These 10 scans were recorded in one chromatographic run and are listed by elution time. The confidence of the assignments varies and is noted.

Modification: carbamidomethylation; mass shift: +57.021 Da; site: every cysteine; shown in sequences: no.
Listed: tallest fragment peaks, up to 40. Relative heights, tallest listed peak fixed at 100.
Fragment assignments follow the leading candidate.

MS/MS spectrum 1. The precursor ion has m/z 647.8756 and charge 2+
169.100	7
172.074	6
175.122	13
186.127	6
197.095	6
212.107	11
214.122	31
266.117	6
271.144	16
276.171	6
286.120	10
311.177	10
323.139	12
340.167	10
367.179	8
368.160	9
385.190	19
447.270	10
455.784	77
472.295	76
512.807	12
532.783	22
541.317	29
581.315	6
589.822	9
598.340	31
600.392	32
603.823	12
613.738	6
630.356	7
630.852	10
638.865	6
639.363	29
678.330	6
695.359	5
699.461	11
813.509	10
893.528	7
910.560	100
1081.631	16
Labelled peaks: 172.074 (internal NG), 175.122 (y_1), 186.127 (a_2), 197.095 (b_2-17), 212.107 (internal NP), 214.122 (b_2), 271.144 (b_3), 276.171 (y_2), 286.120 (internal NGN), 311.177 (internal PNV), 367.179 (b_4-18), 368.160 (b_4-17), 385.190 (b_4), 447.270 (y_8-17^2), 455.784 (y_8^2), 472.295 (y_4), 512.807 (y_9^2), 541.317 (y_10^2), 589.822 (y_11-17^2), 598.340 (y_11^2), 600.392 (y_5), 638.865 (prec-18^2), 639.363 (prec-17^2), 678.330 (b_7-17), 695.359 (b_7), 699.461 (y_6), 813.509 (y_7), 893.528 (y_8-17), 910.560 (y_8), 1081.631 (y_10)
Candidates:
* VNGNPNVKPVTR [confident]
Chemical formula: C55H95N19O17
Share of listed intensity explained: 86%
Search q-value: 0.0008
From protein: Catabolite control protein A (ccpA, A0A1D2KYW2)

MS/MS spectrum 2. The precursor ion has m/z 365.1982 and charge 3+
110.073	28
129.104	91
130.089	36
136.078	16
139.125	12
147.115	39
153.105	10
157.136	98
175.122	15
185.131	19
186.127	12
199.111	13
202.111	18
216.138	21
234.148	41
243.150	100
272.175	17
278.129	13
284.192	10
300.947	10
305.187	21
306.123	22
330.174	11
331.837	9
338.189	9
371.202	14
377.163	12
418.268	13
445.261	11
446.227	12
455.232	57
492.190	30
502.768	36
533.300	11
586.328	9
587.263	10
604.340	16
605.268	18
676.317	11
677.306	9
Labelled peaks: 110.073 (H immonium), 129.104 (y_1-18), 130.089 (y_1-17), 147.115 (y_1), 157.136 (a_2), 185.131 (b_2), 216.138 (y_2-18), 234.148 (y_2), 305.187 (y_3), 306.123 (internal E(-h2o)GH), 371.202 (y_7^2), 377.163 (internal E(-h2o)GHA), 418.268 (y_4), 446.227 (y_9-18^2), 455.232 (y_9^2), 502.768 (y_10-18^2), 533.300 (y_5), 586.328 (y_6-18), 604.340 (y_6), 676.317 (b_7)
Candidates:
* ALE(-h2o)GHADLASK [probable]
Chemical formula: C47H76N14O16
Share of listed intensity explained: 63%
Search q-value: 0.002

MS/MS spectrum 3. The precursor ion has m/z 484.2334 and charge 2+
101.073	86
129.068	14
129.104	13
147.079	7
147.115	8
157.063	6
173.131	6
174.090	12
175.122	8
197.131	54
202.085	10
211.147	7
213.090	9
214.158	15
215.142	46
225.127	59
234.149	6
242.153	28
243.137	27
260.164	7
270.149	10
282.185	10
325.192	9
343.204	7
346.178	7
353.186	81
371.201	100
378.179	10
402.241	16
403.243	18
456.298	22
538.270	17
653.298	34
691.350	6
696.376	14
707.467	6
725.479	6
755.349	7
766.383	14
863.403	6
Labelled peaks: 174.090 (a_2), 175.122 (y_1), 202.085 (b_2), 538.270 (y_4), 653.298 (y_5), 766.383 (y_6)
Candidates:
* NSIDSFER [likely]

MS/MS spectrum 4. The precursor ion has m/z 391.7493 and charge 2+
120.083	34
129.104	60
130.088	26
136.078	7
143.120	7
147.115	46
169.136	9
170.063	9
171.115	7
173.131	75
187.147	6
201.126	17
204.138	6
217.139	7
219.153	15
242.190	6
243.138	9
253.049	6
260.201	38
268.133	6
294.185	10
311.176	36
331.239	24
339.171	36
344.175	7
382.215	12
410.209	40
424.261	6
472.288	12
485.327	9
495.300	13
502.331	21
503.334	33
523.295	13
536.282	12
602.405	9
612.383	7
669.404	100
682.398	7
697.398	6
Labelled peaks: 129.104 (y_1-18), 130.088 (y_1-17), 143.120 (a_2), 147.115 (y_1), 171.115 (b_2), 242.190 (y_2-18), 260.201 (y_2), 268.133 (b_3), 311.176 (a_4), 331.239 (y_3), 339.171 (b_4), 495.300 (a_6), 523.295 (b_6), 612.383 (y_6), 669.404 (y_7)
Candidates:
* IGN(-nh3)ALALK [likely]

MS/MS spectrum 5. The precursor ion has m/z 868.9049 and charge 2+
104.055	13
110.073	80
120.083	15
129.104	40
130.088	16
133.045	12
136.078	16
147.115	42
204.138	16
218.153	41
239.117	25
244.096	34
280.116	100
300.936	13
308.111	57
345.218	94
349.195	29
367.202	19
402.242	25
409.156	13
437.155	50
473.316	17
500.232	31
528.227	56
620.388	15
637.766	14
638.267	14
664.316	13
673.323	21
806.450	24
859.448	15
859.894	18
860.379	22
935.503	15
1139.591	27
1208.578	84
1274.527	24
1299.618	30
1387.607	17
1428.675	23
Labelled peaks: 104.055 (M immonium), 110.073 (H immonium), 120.083 (F immonium), 129.104 (y_1-18), 130.088 (y_1-17), 136.078 (Y immonium), 147.115 (y_1), 218.153 (y_2), 244.096 (b_2), 349.195 (y_3), 500.232 (a_4), 528.227 (b_4), 637.766 (b_11^2), 638.267 (b_11^2 M+1), 664.316 (y_12-18^2), 673.323 (y_12^2), 859.894 (prec-17^2), 1208.578 (y_11), 1274.527 (b_11), 1387.607 (b_12)
Candidates:
* DQFHPNDEGYALMAK at M+1 [confident]
Chemical formula: C76H110N20O25S
Share of listed intensity explained: 50%
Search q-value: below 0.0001

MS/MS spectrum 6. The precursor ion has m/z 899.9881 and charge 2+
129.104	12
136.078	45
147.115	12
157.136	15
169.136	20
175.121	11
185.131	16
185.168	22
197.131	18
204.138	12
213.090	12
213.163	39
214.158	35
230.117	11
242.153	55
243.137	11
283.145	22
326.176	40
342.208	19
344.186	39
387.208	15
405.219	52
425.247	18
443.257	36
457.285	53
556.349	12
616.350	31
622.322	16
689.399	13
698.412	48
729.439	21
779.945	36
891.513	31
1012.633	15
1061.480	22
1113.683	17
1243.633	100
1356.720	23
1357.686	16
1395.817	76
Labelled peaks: 129.104 (y_1-18), 147.115 (y_1), 213.090 (b_2-18), 326.176 (b_3-18), 344.186 (b_3), 425.247 (b_4-18), 443.257 (b_4), 622.322 (y_11^2), 689.399 (y_6), 1243.633 (y_11), 1356.720 (y_12)
Candidates:
* ETLVLPENVDLDQVSK [probable]
Chemical formula: C78H131N19O29
Share of listed intensity explained: 29%
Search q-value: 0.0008

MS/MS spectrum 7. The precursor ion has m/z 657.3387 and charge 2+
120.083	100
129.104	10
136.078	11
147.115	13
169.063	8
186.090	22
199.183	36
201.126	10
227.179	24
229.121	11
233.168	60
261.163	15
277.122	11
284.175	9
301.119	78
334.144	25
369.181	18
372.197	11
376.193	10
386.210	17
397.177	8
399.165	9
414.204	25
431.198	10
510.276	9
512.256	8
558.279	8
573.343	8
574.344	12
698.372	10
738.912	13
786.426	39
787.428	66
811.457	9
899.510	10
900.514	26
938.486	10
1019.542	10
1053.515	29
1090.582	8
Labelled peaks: 120.083 (F immonium), 129.104 (y_1-18), 147.115 (y_1), 233.168 (a_2), 261.163 (b_2), 376.193 (b_3), 573.343 (y_5), 938.486 (y_7), 1053.515 (y_8)
Candidates:
* FLDFW(diox)ANQIK [possible]

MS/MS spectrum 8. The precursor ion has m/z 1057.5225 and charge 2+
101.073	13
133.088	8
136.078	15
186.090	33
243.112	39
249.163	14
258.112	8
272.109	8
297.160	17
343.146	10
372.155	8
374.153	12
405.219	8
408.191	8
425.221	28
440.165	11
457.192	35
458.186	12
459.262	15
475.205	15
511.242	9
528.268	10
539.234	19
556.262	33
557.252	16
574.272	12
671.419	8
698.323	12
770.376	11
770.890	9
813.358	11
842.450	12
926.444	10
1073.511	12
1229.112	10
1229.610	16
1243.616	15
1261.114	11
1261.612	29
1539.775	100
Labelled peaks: 101.073 (Q immonium), 136.078 (Y immonium), 186.090 (b_2), 243.112 (b_3), 297.160 (internal PAQ), 374.153 (b_4), 457.192 (b_5-18), 475.205 (b_5), 556.262 (b_6-18), 557.252 (b_6-17), 574.272 (b_6), 698.323 (y_5), 813.358 (y_6), 926.444 (y_7), 1073.511 (y_8), 1243.616 (y_10), 1539.775 (y_13)
Candidates:
* NAGMTVPAQGLFLDCVEYK at M+1 [confident]
Chemical formula: C93H145N23O29S2
Share of listed intensity explained: 59%
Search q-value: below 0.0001
From protein: tRNA pseudouridine synthase A (truA, A0A1D2L4Q8)

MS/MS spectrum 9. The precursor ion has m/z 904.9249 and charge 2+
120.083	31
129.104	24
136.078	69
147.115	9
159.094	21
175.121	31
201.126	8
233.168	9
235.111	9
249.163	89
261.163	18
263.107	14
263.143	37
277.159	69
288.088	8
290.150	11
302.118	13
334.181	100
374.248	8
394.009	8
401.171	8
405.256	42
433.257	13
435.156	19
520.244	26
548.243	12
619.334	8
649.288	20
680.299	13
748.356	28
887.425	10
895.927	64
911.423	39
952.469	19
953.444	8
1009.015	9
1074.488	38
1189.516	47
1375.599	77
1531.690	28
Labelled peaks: 136.078 (Y immonium), 159.094 (W immonium), 175.121 (y_1), 249.163 (a_2), 263.143 (internal YV), 277.159 (b_2), 290.150 (y_2), 302.118 (internal WD), 334.181 (b_3), 520.244 (y_4), 619.334 (b_5), 649.288 (y_5), 748.356 (y_6), 911.423 (y_7), 1074.488 (y_8), 1189.516 (y_9), 1375.599 (y_10), 1531.690 (y_12)
Candidates:
* YLGVWDYYVETEDR at M+1 [confident]
Chemical formula: C84H114N18O27
Share of listed intensity explained: 67%
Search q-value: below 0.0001
From protein: Uncharacterized protein (CNY62_02905, A0A291BW23)

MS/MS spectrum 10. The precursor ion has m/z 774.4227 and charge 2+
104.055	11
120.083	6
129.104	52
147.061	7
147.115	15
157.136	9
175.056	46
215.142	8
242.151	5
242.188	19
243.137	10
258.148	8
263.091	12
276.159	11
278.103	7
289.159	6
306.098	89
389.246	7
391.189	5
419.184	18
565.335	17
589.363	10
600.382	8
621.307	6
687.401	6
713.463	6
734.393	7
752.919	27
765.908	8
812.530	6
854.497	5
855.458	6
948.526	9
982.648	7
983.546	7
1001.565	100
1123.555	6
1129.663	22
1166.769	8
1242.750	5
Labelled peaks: 104.055 (M immonium), 129.104 (y_1-18), 147.061 (a_1), 147.115 (y_1), 175.056 (b_1), 215.142 (internal LE-28), 242.188 (internal IK), 243.137 (internal LE), 258.148 (y_2-18), 276.159 (y_2), 278.103 (a_2), 306.098 (b_2), 389.246 (y_3), 391.189 (a_3), 419.184 (b_3), 565.335 (y_10^2), 589.363 (y_5), 687.401 (y_12^2), 765.908 (prec-17^2), 983.546 (y_9-18), 1001.565 (y_9), 1129.663 (y_10), 1242.750 (y_11)
Candidates:
* (carb)-MMIKPSIDSLLEK [probable]
Chemical formula: C67H118N16O21S2
Share of listed intensity explained: 78%
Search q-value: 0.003
From protein: DNA-directed RNA polymerase subunit omega (rpoZ, A0A291KIU7)

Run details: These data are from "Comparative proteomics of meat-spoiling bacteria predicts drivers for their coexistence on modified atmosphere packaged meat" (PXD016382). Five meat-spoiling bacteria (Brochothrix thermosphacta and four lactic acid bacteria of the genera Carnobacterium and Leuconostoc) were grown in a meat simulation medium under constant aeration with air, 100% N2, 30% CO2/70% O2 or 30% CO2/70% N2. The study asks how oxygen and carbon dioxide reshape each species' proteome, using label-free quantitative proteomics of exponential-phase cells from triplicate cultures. Sample conditions: material: bacterial cells; medium: meat simulation medium; time: exponential growth phase. The protein sample was treated with trypsin for digestion. Data were collected with HCD fragmentation on Q Exactive HF-X.